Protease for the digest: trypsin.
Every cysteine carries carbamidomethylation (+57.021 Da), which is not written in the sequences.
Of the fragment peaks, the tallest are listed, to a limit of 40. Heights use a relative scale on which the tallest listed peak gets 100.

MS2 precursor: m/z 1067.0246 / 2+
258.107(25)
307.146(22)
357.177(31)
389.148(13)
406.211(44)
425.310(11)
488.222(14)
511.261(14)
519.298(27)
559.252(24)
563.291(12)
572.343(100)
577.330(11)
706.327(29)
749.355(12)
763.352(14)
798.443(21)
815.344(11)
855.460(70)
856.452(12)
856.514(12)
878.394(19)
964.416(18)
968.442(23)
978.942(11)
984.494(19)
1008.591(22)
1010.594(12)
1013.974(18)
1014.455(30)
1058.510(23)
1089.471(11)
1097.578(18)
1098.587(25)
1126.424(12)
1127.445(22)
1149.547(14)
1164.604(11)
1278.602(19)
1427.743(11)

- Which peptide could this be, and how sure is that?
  {"DAAVMAFGCILEGPEPSQLK": "99%"}

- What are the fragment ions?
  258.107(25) b3+
307.146(22) n/a
357.177(31) b4+
389.148(13) n/a
406.211(44) n/a
425.310(11) n/a
488.222(14) b5+
511.261(14) n/a
519.298(27) n/a
559.252(24) b6+
563.291(12) n/a
572.343(100) y5+
577.330(11) n/a
706.327(29) b7+
749.355(12) n/a
763.352(14) b8+
798.443(21) y7+
815.344(11) n/a
855.460(70) y8+
856.452(12) n/a
856.514(12) n/a
878.394(19) n/a
964.416(18) n/a
968.442(23) n/a
978.942(11) n/a
984.494(19) y9+
1008.591(22) n/a
1010.594(12) n/a
1013.974(18) n/a
1014.455(30) n/a
1058.510(23) p-NH3++
1089.471(11) n/a
1097.578(18) y10+
1098.587(25) n/a
1126.424(12) n/a
1127.445(22) n/a
1149.547(14) b11+
1164.604(11) n/a
1278.602(19) b12+
1427.743(11) y13+

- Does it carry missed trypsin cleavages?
  The peptide contains none.